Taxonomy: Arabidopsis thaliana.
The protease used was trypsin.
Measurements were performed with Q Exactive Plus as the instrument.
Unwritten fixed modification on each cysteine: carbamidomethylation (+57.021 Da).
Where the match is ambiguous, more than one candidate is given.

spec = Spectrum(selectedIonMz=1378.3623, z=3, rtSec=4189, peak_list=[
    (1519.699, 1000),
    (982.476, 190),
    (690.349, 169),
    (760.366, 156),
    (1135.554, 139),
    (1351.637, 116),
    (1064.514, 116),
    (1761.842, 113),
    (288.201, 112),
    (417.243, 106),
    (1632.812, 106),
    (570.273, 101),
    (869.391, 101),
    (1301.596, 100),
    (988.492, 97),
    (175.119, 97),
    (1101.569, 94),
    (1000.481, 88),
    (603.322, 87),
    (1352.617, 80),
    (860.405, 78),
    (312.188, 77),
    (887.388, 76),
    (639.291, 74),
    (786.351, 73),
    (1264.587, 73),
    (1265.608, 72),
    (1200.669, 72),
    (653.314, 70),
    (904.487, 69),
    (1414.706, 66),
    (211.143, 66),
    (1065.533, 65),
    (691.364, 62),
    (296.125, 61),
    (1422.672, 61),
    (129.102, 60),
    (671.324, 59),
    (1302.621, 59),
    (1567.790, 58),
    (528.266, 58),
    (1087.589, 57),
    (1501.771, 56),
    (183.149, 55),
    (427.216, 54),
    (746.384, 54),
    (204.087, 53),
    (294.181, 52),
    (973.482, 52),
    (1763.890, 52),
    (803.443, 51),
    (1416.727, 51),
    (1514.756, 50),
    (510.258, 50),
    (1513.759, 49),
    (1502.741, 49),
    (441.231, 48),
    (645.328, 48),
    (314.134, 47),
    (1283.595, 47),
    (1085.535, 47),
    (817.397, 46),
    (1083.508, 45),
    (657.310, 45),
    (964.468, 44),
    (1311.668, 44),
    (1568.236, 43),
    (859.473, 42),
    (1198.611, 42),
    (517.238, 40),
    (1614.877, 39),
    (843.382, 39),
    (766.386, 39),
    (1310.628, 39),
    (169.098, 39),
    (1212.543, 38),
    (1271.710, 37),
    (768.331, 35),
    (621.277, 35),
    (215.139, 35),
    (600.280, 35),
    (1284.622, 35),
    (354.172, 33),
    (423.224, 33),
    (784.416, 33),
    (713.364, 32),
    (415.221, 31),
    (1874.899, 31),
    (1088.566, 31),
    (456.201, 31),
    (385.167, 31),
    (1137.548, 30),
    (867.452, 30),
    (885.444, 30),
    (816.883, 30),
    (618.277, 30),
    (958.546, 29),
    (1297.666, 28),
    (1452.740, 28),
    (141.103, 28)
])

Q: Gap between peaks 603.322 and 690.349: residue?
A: Between the peaks lies a gap of 87.027, matching serine (S), for which the residue mass is 87.032.

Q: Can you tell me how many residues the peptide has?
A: 37 residues.

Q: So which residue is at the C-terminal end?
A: Arginine, R.

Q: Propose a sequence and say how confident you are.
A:
* DTPLTEETITEAIVKPAANYTIELPASEACTLSWELR: confident

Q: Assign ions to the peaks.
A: 141.103 [internal PA-CO] | 169.098 [internal PA] | 175.119 [y1] | 183.149 [internal PL-CO] | 211.143 [internal PL] | 215.139 [internal LT] | 288.201 [y2] | 294.181 [internal TPL-H2O] | 296.125 [b3-H2O] | 312.188 [internal TPL] | 314.134 [b3] | 385.167 [internal PASE] | 415.221 [internal ITEA] | 417.243 [y3] | 427.216 [b4] | 441.231 [internal PLTE] | 510.258 [b5-H2O] | 517.238 [internal PAANY] | 528.266 [b5] | 570.273 [internal PLTEE] | 603.322 [y4] | 639.291 [b6-H2O] | 657.310 [b6] | 671.324 [internal PLTEET] | 690.349 [y5] | 760.366 [y13 2+] | 768.331 [b7-H2O] | 786.351 [b7] | 803.443 [y6] | 869.391 [b8-H2O] | 887.388 [b8] | 904.487 [y7] | 982.476 [b9-H2O] | 988.492 [y17 2+] | 1000.481 [b9] | 1064.514 [y8] | 1083.508 [b10-H2O] | 1135.554 [y9] | 1212.543 [b11-H2O] | 1264.587 [y10] | 1283.595 [b12-H2O] | 1301.596 [b12] | 1351.637 [y11] | 1414.706 [b13] | 1416.727 [y25 2+] | 1422.672 [y12] | 1513.759 [b14] | 1514.756 [b14 isotope] | 1519.699 [y13] | 1632.812 [y14] | 1761.842 [y15] | 1874.899 [y16]

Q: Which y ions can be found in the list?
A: y1, y2, y3, y4, y5, y6, y7, y8, y9, y10, y11, y12, y13, y14, y15, y16, y17 and y25.

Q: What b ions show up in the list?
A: b3, b4, b5, b6, b7, b8, b9, b12, b13 and b14.

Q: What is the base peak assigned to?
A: The peak at m/z 1519.699 comes from y13, that is, the last 13 residues (PASEACTLSWELR), charge 1+.

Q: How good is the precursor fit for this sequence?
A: Calculated m/z 1378.3593 implies an error of +2.1 ppm.